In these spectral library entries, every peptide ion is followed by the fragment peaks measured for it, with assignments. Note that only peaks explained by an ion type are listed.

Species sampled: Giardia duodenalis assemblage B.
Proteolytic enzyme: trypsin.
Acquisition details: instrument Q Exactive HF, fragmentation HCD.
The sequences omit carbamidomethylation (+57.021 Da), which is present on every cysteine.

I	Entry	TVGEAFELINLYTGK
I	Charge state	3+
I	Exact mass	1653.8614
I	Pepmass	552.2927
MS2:
- 173.128/100 <a2>
- 120.081/88 <immonium F>
- 695.371/58 <y6>
- 305.182/42 <y3>
- 201.123/38 <b2>
- 468.244/33 <y4>
- 136.076/29 <immonium Y>
- 808.458/29 <y7>
- 129.102/25 <y1-H2O>
- 204.135/25 <y2>
- 258.108/24 <int GEA>
- 187.071/22 <int GE>
- 228.133/20 <int IN>
- 200.140/19 <int IN-CO>
- 147.113/17 <y1>
- 581.329/16 <y5>
- 440.215/13 <b5-H2O>
- 587.284/12 <b6-H2O>
- 341.219/12 <int LIN>
- 716.327/11 <b7-H2O>
- 277.118/11 <int FE>
- 348.154/10 <int EAF>
- 734.327/9 <b7>
- 249.124/9 <int FE-CO>
- 829.406/8 <b8-H2O>
- 130.086/8 <y1-NH3>
- 159.077/7 <int TG>
- 458.222/7 <b5>
- 678.354/7 <y6-NH3>
- 219.113/7 <int AF>
- 391.200/7 <int NLY>
- 191.119/7 <int AF-CO>
- 183.113/6 <b2-H2O>
How sure: firm, 99%